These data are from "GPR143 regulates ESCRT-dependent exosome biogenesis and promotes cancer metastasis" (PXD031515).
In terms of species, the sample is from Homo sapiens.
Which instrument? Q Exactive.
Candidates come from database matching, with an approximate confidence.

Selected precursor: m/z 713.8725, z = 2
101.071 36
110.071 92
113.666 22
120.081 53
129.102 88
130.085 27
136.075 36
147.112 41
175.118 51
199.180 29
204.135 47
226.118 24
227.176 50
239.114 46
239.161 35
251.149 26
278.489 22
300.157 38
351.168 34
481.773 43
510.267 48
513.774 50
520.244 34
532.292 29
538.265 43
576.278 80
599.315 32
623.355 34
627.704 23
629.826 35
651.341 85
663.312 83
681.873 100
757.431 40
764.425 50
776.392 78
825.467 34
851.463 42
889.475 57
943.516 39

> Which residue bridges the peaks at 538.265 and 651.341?
Observed 113.076, residue mass 113.084, matched to leucine or isoleucine (L/I).

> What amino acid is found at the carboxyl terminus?
Lysine, i.e. K.

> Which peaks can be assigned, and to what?
m/z 147.112: y1
m/z 204.135: y2
m/z 351.168: y3
m/z 576.278: y5
m/z 663.312: y6
m/z 776.392: y7
m/z 889.475: y8
m/z 513.774: y9++
m/z 300.157: b3
m/z 538.265: b5
m/z 651.341: b6
m/z 764.425: b7
m/z 851.463: b8
m/z 129.102: y1-H2O
m/z 130.085: y1-NH3
m/z 599.315: y6-CH4SO
m/z 481.773: y9-CH4SO++
m/z 520.244: b5-H2O
m/z 510.267: a5
m/z 623.355: a6
m/z 681.873: precursor-CH4SO++
m/z 199.180: internal LL-CO
m/z 226.118: internal PQ
m/z 227.176: internal LL
m/z 239.114: internal TH
m/z 251.149: internal HL
m/z 101.071: Q immonium
m/z 110.071: H immonium

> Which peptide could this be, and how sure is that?
- ADLTHLLSPQM[+15.9949]GK, very high, 99%